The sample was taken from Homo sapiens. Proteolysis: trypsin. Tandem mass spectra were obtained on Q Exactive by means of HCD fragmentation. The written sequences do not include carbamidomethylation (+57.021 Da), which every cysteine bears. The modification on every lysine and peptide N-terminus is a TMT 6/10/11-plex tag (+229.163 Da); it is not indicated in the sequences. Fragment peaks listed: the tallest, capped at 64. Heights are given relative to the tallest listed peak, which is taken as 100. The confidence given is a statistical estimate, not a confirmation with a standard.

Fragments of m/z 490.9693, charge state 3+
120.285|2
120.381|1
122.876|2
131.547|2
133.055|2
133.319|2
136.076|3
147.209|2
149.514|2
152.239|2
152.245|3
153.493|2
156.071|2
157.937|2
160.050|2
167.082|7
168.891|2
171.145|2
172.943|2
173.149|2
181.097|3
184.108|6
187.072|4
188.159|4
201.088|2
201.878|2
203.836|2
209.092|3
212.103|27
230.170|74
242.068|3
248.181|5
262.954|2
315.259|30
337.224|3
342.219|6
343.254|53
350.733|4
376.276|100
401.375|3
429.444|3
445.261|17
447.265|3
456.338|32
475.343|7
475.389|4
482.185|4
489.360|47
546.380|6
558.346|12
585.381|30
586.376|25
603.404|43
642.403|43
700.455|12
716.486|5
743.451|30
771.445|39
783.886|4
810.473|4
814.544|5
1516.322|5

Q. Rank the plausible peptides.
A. IIEGEPNLK - very high, 99%

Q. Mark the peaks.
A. 376.276 (y1 +K); 489.360 (y2 +L); 603.404 (y3 +N); 700.455 (y4 +P); 350.733 (y4^2); 343.254 (b1 +I); 456.338 (b2 +I); 585.381 (b3 +E); 642.403 (b4 +G); 771.445 (b5 +E); 586.376 (y3-17); 342.219 (y4-17^2); 315.259 (a1); 743.451 (a5); 184.108 (int(PN-28)); 187.072 (int(EG)); 212.103 (int(PN)); 230.170 (cleaved tag)

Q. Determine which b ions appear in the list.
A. b1, b2, b3, b4 and b5.

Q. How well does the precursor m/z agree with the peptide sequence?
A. m/z (calc) = 490.9693; error = +0.1 ppm.

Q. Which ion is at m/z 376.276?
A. The ion at m/z 376.276 is y1, corresponding to the last residue (K), charge 1+.